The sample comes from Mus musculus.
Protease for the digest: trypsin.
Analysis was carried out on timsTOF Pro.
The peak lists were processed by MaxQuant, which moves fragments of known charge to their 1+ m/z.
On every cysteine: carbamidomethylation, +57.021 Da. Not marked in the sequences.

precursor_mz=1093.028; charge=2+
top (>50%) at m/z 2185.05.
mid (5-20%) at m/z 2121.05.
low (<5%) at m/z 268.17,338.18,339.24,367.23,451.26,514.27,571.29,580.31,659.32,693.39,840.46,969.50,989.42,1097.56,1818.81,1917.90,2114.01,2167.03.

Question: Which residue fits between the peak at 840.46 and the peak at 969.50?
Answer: Delta = 129.04; match: glutamate (E) (residue mass 129.04).

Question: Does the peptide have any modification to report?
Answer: Yes, this peptide carries oxidation on M5.

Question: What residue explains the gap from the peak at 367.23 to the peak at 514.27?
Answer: The interval measures 147.04 and matches methionine (M) with oxidation, residue mass 147.04.

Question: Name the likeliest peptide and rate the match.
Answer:
1. APVVM[Oxidation]GSSEDVQEFLEIYR, 99%

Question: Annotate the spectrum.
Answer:
ion	m/z
b3	268.17
y2	338.18
a4	339.24
b4	367.23
y3	451.26
b5	514.27
b6	571.29
y4	580.31
y5	693.39
y6	840.46
y7	969.50
b10	989.42
y8	1097.56
y15	1818.81
y16	1917.90
y18	2114.01
precursor	2185.05

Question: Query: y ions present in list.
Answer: y2, y3, y4, y5, y6, y7, y8, y15, y16 and y18.

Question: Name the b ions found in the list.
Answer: b3, b4, b5, b6 and b10.

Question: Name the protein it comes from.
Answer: Fructose-1,6-bisphosphatase 1 (Fbp1, Q9QXD6), residues 315 to 333.

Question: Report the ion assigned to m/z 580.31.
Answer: That's y4 at m/z 580.31, in other words the last 4 residues (EIYR), charge 1+.